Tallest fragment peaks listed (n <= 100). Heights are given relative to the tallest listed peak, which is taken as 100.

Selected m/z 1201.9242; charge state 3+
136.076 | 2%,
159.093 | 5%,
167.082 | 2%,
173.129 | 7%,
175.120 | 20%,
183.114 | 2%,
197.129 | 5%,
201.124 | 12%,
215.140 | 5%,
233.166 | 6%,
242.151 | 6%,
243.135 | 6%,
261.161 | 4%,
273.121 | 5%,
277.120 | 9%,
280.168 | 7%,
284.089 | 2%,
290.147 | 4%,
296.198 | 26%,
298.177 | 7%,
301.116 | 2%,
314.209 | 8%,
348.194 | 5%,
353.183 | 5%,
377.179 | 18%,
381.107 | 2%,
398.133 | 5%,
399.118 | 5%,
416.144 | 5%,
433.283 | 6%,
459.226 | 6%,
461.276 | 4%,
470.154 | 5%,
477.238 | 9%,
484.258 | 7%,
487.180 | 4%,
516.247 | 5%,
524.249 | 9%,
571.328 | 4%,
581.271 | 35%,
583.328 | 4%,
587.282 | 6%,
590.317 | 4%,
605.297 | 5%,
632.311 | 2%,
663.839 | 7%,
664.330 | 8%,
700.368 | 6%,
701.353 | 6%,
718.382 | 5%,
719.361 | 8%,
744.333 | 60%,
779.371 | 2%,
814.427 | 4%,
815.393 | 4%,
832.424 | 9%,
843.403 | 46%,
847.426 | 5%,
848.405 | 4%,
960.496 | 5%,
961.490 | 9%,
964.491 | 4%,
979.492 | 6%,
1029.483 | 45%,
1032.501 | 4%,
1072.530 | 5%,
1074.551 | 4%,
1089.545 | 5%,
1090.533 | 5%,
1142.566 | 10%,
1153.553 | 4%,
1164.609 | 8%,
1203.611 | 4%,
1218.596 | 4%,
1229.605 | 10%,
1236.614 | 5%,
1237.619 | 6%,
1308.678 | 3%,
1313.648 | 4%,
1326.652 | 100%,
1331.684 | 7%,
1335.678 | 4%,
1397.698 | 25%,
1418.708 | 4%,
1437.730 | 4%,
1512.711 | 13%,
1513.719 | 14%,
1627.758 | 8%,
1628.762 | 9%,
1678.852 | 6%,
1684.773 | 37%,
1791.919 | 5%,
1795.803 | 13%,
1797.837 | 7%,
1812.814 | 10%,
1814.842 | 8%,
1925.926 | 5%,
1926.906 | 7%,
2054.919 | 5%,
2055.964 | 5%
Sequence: ISLFEGANFK[+57.0215]GNTIEIQGDDAPSLWVYGFSDR (70%)
Neutral mass: 3602.751 Da
Peak annotations: {"y1": 175.120, "y2": 290.147, "y3": 377.179, "y4": 524.249, "y5": 581.271, "y6": 744.333, "y7": 843.403, "y8": 1029.483, "y9": 1142.566, "y10": 1229.605, "y11": 1326.652, "y11++": 663.839, "y12": 1397.698, "y13": 1512.711, "y14": 1627.758, "y15": 1684.773, "y16": 1812.814, "y17": 1925.926, "b2": 201.124, "b3": 314.209, "b4": 461.276, "b5": 590.317, "b7": 718.382, "b8": 832.424, "b9": 979.492, "b10": 1164.609, "b12": 1335.678, "b15": 1678.852, "b16": 1791.919, "b17++": 960.496, "y2-NH3": 273.121, "y16-NH3": 1795.803, "b2-H2O": 183.114, "b3-H2O": 296.198, "b7-H2O": 700.368, "b8-NH3": 815.393, "b9-H2O": 961.490, "b11-H2O": 1203.611, "b13-H2O": 1418.708, "a2": 173.129, "a4": 433.283, "int(TI-H2O)": 197.129, "int(TI)": 215.140, "int(LF-CO)": 233.166, "int(IQ)": 242.151, "int(IE)": 243.135, "int(LF)": 261.161, "int(FE)": 277.120, "int(PSL-H2O)": 280.168, "int(PSL)": 298.177, "int(QGD)": 301.116, "int(SLF)": 348.194, "int(QGDD)": 416.144, "int(SLFE)": 477.238, "int(PSLW)": 484.258, "int(PSLWV)": 583.328, "Y immonium": 136.076, "W immonium": 159.093, "y13 isotope": 1513.719, "y14 isotope": 1628.762}

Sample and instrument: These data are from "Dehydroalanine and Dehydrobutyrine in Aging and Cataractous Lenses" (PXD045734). Material from Homo sapiens was analysed. Experimental condition: material: lens fiber cells; extract: urea-insoluble fraction; lens region: inner nucleus. Digestion protease: trypsin. Setup: Q Exactive, HCD.